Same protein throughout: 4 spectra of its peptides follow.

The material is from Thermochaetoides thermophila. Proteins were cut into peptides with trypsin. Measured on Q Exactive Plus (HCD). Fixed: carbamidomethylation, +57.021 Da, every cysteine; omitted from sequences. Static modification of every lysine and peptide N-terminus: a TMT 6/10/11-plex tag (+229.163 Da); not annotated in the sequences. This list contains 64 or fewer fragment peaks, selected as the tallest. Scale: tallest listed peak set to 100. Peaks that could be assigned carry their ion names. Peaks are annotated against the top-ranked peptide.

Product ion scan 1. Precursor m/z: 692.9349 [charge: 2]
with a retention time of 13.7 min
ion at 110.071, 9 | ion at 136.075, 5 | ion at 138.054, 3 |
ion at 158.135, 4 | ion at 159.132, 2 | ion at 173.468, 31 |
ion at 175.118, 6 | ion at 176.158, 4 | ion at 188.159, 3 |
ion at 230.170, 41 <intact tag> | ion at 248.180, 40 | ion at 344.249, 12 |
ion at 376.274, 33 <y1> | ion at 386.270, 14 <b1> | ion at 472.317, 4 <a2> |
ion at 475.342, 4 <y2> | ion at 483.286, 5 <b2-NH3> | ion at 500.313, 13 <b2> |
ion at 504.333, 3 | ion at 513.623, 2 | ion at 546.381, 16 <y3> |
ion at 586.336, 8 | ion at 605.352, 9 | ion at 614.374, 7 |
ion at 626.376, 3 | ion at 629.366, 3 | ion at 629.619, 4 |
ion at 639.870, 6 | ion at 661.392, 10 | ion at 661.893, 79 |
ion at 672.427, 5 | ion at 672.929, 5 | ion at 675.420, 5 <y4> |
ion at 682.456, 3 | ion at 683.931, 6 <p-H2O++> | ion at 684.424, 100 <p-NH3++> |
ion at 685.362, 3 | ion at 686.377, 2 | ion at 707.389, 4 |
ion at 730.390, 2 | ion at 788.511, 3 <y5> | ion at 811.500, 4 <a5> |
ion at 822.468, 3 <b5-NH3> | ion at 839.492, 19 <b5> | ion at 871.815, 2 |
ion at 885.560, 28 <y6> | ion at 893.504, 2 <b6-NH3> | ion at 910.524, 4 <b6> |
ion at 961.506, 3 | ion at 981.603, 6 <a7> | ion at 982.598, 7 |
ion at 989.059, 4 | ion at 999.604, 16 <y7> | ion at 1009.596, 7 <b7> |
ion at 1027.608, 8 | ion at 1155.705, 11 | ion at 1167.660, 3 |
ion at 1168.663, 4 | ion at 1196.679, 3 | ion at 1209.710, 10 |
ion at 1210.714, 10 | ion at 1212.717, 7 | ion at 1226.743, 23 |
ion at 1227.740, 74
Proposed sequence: RNPIEAVK [confident]

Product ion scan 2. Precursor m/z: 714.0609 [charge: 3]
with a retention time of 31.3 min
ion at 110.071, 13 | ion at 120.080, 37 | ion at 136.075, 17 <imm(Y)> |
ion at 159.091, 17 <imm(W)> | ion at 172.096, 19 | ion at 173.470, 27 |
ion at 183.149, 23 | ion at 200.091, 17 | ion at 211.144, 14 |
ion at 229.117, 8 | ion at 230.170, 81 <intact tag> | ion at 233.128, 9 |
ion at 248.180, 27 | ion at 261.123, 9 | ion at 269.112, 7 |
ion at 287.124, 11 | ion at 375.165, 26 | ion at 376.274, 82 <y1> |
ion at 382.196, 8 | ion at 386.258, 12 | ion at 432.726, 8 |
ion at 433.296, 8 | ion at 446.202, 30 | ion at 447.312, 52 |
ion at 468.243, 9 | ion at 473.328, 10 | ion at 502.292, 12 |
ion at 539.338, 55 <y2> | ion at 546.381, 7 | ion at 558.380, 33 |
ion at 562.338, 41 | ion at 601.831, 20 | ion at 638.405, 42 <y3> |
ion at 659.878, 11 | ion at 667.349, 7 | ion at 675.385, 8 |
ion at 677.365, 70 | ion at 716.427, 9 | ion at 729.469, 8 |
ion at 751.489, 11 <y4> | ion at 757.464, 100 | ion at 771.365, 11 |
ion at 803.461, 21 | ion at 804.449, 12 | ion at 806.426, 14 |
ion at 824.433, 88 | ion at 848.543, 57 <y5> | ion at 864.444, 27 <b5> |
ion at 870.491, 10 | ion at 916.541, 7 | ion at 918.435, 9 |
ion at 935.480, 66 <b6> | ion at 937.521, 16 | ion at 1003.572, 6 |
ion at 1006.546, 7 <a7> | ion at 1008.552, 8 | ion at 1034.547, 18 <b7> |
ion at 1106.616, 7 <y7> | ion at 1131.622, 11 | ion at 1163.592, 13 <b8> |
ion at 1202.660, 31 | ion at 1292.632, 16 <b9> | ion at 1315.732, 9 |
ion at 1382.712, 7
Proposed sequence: YVGEWAVEEPIVYK [confident]

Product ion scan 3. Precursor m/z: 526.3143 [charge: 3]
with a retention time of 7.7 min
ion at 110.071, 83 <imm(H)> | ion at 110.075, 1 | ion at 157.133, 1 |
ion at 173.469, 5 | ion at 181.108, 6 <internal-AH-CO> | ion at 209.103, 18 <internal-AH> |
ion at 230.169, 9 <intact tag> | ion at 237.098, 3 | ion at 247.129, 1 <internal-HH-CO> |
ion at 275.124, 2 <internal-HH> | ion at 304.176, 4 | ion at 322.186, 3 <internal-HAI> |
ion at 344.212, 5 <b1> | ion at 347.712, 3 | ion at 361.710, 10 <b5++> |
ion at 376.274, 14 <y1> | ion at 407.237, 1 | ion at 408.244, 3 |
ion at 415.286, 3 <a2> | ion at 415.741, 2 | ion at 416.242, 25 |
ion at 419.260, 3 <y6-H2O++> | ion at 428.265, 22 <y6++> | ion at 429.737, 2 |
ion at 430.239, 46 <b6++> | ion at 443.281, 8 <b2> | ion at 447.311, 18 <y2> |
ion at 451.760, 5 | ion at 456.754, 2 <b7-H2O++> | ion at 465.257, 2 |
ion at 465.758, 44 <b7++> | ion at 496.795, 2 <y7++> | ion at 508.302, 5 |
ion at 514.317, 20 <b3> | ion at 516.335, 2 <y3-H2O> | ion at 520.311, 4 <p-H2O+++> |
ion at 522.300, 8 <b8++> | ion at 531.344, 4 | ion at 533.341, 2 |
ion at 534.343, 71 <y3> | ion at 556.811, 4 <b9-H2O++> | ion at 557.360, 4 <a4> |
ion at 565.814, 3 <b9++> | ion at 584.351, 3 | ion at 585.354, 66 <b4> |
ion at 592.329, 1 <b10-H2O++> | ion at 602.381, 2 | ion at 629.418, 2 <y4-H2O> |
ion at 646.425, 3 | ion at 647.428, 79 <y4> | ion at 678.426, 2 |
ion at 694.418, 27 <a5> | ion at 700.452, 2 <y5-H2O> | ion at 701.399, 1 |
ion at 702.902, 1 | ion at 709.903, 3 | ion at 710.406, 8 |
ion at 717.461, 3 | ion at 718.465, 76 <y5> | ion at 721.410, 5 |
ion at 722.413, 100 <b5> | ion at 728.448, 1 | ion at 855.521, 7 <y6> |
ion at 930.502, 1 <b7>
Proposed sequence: NVAAHHAISAK [confident]

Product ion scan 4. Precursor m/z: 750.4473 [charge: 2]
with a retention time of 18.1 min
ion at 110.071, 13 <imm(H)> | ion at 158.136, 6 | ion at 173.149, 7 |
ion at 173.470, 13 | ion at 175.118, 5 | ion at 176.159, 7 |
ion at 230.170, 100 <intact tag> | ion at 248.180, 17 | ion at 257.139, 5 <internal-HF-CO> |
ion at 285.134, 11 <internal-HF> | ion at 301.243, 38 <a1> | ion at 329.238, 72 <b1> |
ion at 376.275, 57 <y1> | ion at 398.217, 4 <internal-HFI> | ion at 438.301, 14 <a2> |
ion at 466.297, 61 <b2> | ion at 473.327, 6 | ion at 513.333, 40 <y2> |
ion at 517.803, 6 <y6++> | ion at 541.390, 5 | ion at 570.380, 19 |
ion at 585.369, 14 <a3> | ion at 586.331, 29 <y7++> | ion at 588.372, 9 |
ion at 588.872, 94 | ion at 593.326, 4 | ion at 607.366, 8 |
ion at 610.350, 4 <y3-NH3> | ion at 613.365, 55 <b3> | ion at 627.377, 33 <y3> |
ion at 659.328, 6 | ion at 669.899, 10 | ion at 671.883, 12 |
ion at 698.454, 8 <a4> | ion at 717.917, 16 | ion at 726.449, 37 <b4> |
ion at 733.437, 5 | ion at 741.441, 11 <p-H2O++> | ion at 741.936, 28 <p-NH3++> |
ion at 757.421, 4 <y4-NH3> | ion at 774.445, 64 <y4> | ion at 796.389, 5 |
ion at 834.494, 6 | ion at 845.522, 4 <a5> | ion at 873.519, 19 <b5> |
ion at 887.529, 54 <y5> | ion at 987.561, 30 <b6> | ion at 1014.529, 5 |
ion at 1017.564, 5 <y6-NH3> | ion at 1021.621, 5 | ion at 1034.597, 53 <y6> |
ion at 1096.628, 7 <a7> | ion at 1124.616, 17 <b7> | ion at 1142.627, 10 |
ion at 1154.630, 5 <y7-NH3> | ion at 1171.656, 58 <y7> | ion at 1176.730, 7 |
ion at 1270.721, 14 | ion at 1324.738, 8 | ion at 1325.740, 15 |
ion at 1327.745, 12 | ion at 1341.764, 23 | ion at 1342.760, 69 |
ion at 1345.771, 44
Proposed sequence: VHFIFNHK [confident]

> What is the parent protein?
Calnexin-like protein (CTHT_0053590, G0SBH4, Chaetomium thermophilum).

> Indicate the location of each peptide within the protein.
YVGEWAVEEPIVYK (92-105), NVAAHHAISAK (117-127), VHFIFNHK (193-200), RNPIEAVK (495-502).

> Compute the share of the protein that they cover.
Covered: 41 of 575 residues = 7%.